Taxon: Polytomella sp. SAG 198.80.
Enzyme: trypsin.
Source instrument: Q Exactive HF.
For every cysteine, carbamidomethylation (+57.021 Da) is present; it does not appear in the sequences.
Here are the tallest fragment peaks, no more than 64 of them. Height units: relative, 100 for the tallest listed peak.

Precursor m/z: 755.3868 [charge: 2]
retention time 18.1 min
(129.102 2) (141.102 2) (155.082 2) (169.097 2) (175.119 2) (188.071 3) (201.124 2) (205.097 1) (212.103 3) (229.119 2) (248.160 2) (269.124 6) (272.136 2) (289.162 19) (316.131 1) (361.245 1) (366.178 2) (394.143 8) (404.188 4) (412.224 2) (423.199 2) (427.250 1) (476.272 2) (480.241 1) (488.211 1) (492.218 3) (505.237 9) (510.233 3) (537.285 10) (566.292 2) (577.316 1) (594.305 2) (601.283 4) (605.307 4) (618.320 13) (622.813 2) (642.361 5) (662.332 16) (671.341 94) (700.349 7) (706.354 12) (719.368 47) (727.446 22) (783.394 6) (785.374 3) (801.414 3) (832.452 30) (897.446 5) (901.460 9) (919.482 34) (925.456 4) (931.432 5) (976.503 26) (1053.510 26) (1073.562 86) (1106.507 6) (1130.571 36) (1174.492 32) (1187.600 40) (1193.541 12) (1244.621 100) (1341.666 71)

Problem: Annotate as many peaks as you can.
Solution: 175.119 = y1+ | 289.162 = y2+ | 404.188 = y3+ | 505.237 = y4+ | 618.320 = y5+ | 719.368 = y6+ | 832.452 = y7+ | 919.482 = y8+ | 976.503 = y9+ | 1073.562 = y10+ | 537.285 = y10++ | 1130.571 = y11+ | 1187.600 = y12+ | 594.305 = y12++ | 1244.621 = y13+ | 622.813 = y13++ | 1341.666 = y14+ | 671.341 = y14++ | 169.097 = b2+ | 272.136 = y2-NH3+ | 488.211 = y4-NH3+ | 480.241 = y9-NH3++ | 662.332 = y14-H2O++ | 141.102 = a2+ | 155.082 = int PG | 201.124 = int SL | 212.103 = int PGG | 269.124 = int PGGG | 366.178 = int PGGGP | 423.199 = int PGGGPG

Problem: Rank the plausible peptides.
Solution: PAPGGGPGSLTLTDNR - 99%